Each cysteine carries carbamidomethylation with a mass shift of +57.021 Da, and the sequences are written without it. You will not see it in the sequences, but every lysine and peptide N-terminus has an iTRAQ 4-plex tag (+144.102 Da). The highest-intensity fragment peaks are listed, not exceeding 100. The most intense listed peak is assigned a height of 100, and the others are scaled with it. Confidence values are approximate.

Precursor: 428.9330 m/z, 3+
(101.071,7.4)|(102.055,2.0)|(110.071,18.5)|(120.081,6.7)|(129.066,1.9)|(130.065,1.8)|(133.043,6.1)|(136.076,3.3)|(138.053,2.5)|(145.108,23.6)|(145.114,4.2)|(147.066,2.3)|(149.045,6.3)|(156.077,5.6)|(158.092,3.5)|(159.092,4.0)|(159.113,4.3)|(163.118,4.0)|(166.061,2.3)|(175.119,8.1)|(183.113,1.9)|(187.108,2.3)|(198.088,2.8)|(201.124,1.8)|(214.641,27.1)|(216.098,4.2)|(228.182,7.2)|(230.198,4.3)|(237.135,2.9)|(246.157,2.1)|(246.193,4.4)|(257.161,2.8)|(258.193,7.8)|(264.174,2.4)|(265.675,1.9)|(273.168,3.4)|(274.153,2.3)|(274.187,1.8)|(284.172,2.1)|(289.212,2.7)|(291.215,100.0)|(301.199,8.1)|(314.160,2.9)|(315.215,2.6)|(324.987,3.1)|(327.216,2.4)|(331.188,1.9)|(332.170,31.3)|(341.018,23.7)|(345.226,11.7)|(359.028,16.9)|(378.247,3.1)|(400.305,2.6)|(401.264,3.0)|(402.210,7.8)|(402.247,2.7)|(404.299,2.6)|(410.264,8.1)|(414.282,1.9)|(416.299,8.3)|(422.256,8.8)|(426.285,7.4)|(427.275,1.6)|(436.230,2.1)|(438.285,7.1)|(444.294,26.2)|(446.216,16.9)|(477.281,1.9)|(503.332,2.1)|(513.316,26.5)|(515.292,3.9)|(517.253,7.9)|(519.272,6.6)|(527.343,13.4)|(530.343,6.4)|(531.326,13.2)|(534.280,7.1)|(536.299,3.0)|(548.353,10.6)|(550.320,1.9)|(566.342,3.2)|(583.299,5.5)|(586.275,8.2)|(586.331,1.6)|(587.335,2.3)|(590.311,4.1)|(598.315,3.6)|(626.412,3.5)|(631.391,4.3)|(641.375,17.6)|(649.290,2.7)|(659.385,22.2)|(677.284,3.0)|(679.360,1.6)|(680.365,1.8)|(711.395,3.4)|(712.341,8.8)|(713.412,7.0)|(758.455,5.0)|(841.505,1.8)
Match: LSVSQVVHK
Confidence: 0.99
Modifications: only the fixed ones | Precursor mass error: -2.6 ppm | Intensity explained: 52% | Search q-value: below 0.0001 | Measured neutral mass: 1283.777 Da | Order not fixed by the main ion series: none
Assigned peaks: 291.215 y1+; 214.641 y2++; 513.316 b4-H2O+; 444.294 b3+; 145.108 cleaved tag; 659.385 b5+; 110.071 imm(H); 641.375 b5-H2O+; 527.343 y3+; 531.326 b4+; 345.226 b2+; 416.299 a3+; 410.264 y2-H2O+; 258.193 b1+; 101.071 imm(Q); 426.285 b3-H2O+; 758.455 b6+; 230.198 a1+; 631.391 a5+; 159.113 internal SV-CO; 216.098 internal SQ; 626.412 y4+; 237.135 internal VH; 198.088 internal SQ-H2O; 327.216 b2-H2O+; 264.174 y3++; 187.108 internal SV; 503.332 a4+; 274.187 y1-NH3+; 841.505 y6+

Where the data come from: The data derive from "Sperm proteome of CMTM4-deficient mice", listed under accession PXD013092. In terms of species, the sample is from Mus musculus. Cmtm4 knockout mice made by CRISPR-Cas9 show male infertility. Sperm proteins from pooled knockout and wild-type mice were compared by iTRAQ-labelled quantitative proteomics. Sample details: material: sperm; itraq mix: Cmtm4 knockout and wild type. The digesting enzyme was trypsin. Instrument | Q Exactive.